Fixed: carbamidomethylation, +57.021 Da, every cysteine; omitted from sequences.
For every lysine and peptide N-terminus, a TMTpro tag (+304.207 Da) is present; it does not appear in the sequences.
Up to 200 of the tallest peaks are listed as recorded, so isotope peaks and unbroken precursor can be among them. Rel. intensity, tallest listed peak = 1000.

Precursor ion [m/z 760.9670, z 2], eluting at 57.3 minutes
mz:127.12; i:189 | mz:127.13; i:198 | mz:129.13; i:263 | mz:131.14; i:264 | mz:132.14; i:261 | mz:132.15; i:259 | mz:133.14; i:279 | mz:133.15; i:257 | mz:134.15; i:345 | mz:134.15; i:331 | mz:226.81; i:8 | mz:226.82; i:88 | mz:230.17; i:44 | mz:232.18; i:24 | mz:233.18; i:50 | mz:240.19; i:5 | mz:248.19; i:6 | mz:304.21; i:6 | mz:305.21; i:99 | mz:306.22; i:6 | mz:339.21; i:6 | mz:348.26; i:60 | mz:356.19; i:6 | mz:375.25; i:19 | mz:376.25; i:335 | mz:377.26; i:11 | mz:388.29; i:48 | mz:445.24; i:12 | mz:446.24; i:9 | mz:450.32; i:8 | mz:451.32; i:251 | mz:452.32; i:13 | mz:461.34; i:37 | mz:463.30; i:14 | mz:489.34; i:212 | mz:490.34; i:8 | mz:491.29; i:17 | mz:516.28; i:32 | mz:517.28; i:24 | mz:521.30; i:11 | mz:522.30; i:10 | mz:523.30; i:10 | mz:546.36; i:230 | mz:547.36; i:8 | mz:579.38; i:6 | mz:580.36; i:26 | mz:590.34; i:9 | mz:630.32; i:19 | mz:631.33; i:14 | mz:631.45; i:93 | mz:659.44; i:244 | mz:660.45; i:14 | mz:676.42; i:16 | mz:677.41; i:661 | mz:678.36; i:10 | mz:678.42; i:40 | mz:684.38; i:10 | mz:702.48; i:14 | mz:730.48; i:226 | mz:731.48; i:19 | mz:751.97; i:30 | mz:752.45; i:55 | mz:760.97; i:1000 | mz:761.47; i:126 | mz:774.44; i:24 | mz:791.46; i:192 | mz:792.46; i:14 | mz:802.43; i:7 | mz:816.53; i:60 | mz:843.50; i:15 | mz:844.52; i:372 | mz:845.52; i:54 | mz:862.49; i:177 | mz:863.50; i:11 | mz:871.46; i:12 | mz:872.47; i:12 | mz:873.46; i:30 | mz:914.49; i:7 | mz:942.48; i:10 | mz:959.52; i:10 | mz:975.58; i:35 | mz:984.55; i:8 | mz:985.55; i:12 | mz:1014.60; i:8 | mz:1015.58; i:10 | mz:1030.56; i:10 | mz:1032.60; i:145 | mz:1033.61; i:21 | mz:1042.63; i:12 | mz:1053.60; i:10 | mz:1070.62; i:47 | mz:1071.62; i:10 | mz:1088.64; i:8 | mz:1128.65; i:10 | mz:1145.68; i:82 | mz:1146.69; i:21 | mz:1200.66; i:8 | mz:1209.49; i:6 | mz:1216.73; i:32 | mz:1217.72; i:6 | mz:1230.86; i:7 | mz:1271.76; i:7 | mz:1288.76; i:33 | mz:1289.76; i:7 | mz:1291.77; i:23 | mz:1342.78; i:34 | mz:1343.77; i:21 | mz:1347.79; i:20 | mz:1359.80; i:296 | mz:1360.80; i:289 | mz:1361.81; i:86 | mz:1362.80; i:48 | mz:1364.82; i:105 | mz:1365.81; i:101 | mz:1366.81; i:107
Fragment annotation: 127.12 -> tag reporter | 127.13 -> tag reporter | 129.13 -> tag reporter | 131.14 -> tag reporter | 132.14 -> tag reporter | 132.15 -> tag reporter | 133.14 -> tag reporter | 133.15 -> tag reporter | 134.15 -> tag reporter | 134.15 -> tag reporter | 305.21 -> tag ion | 306.22 -> tag ion isotope | 348.26 -> a1 | 356.19 -> int GIAN | 376.25 -> b1 | 377.26 -> b1 isotope | 451.32 -> y1 | 452.32 -> y1 isotope | 461.34 -> a2 | 489.34 -> b2 | 490.34 -> b2 isotope | 546.36 -> b3 | 547.36 -> b3 isotope | 580.36 -> y2 | 631.45 -> a4 | 659.44 -> b4 | 660.45 -> b4 isotope | 677.41 -> y3 | 678.42 -> y3 isotope | 702.48 -> a5 | 730.48 -> b5 | 731.48 -> b5 isotope | 751.97 -> p-H2O 2+ | 752.45 -> p-NH3 2+ | 760.97 -> p 2+ | 761.47 -> p 2+ isotope | 774.44 -> y4-NH3 | 791.46 -> y4 | 792.46 -> y4 isotope | 816.53 -> a6 | 844.52 -> b6 | 845.52 -> b6 isotope | 862.49 -> y5 | 863.50 -> y5 isotope | 975.58 -> y6 | 1014.60 -> y7-H2O | 1032.60 -> y7 | 1033.61 -> y7 isotope | 1042.63 -> a8 | 1053.60 -> b8-NH3 | 1070.62 -> b8 | 1071.62 -> b8 isotope | 1128.65 -> y8-NH3 | 1145.68 -> y8 | 1146.69 -> y8 isotope
First choice: AIGIANPEK (confidence 99%)
Elemental formula: C56[13C]14H119N13[15N]4O19
Calculated mass: 1519.9219 Da
Mass error: -1.6 ppm
Matched intensity: 80%
Backbone bonds with an ion: 8 of 8
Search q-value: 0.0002
Protein match: Uncharacterized protein (Bd2726, Q6MJP4)
Protein's organism: Bdellovibrio bacteriovorus
Measured neutral mass: 1519.919 Da
Residues whose order the peaks leave open: none

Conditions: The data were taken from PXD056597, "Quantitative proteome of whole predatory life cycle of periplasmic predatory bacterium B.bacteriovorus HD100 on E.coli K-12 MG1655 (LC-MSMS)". Sampled organism(s): Bdellovibrio bacteriovorus HD100. Sample conditions: strain: HD100 and K-12 MG1655; material: cell pellet; genotype: wild type; medium: Ca/HEPES buffer. Proteins were digested with trypsin. MS used: Orbitrap Fusion Lumos.